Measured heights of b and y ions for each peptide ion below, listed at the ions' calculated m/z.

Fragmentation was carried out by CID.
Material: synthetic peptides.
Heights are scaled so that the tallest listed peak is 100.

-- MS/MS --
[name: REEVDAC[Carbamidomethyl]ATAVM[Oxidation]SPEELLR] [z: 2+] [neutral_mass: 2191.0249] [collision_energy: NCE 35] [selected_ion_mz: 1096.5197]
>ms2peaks
    530.330; 9% y4
    629.289; 100% b5
    1032.442; 27% b9
    1563.750; 91% y14

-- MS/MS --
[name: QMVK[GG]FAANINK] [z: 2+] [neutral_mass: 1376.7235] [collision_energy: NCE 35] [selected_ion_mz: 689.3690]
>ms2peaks
    260.106; 4% b2
    261.156; 29% y2
    359.175; 9% b3
    374.240; 22% y3
    374.694; 3% b5^2
    389.216; 1% y7^2
    445.731; 3% b7^2
    488.283; 48% y4
    502.753; 3% b8^2
    510.285; 47% y8^2
    559.320; 100% y5
    601.313; 12% b4
    616.316; 5% b10^2
    625.340; 11% y10^2
    630.357; 61% y6
    748.381; 6% b5
    777.425; 91% y7
    819.418; 9% b6
    890.455; 7% b7
    1004.498; 4% b8
    1019.563; 24% y8
    1117.582; 13% b9
    1118.632; 17% y9
    1231.625; 6% b10

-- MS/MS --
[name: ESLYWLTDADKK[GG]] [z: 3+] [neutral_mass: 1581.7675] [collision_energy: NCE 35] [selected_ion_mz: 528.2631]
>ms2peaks
    217.082; 2% b2
    261.156; 2% y1
    288.161; 2% y4^2
    330.166; 1% b3
    345.674; 7% y5^2
    389.251; 2% y2
    452.740; 100% y7^2
    493.229; 1% b4
    504.278; 6% y3
    545.780; 72% y8^2
    575.315; 6% y4
    627.312; 23% y9^2
    661.817; 11% b11^2
    679.309; 3% b5
    683.854; 6% y10^2
    690.342; 11% y5
    727.370; 2% y11^2
    791.389; 8% y6
    792.393; 5% b6

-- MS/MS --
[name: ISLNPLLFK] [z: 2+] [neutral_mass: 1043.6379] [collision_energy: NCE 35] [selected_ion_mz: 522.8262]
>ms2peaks
    201.123; 32% b2
    294.181; 18% y2
    314.207; 2% b3
    407.265; 11% y3
    422.768; 21% y7^2
    428.250; 26% b4
    466.284; 4% y8^2
    617.402; 84% y5
    638.387; 5% b6
    731.445; 67% y6
    751.471; 6% b7
    844.529; 100% y7
    898.540; 4% b8
    931.561; 47% y8

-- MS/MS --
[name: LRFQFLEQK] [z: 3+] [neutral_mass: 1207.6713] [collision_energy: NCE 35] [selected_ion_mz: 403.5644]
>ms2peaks
    147.113; 5% y1
    202.611; 1% y3^2
    259.153; 55% y4^2
    270.192; 17% b2
    273.163; 36% b4^2
    275.171; 16% y2
    332.687; 96% y5^2
    346.698; 72% b5^2
    417.261; 4% b3
    467.761; 14% b7^2
    470.250; 21% y7^2
    517.298; 100% y4
    531.790; 5% b8^2
    545.319; 42% b4
    548.301; 11% y8^2
    664.366; 41% y5
    692.388; 36% b5
    805.472; 3% b6